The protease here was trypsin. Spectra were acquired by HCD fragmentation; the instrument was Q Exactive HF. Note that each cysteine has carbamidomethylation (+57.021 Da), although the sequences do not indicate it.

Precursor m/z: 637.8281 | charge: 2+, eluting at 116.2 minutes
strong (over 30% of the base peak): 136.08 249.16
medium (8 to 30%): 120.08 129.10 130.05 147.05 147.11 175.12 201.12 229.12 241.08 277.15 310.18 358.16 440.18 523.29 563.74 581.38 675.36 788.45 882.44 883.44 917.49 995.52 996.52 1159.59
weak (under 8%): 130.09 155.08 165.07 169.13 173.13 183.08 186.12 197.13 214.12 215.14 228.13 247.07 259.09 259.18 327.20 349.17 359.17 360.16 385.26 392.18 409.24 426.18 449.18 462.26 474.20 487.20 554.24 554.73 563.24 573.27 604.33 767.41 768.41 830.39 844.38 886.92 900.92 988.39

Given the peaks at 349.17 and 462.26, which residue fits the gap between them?
Delta = 113.09; match: leucine or isoleucine (L/I) (residue mass 113.08).

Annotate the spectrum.
y1 +K = 147.11, y3 +SD = 349.17, y4 +L = 462.26, y6 +AA = 604.33, y7 +A = 675.36, y8 +L = 788.45, y9 +E = 917.49, b1 +[+42.0106]-S = 130.05, b2 +E = 259.09, b3 +V = 358.16, b4 +E = 487.20, y1-H2O = 129.10, y1-NH3 = 130.09, b2-H2O = 241.08

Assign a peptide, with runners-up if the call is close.
[+42.0106]-SEVELAAALSDK
Reliability: fairly high

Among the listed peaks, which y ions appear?
y1, y3, y4, y6, y7, y8 and y9.

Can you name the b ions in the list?
b1, b2, b3 and b4.

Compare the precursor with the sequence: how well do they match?
Theory gives m/z 637.8274; the error is then +1.2 ppm.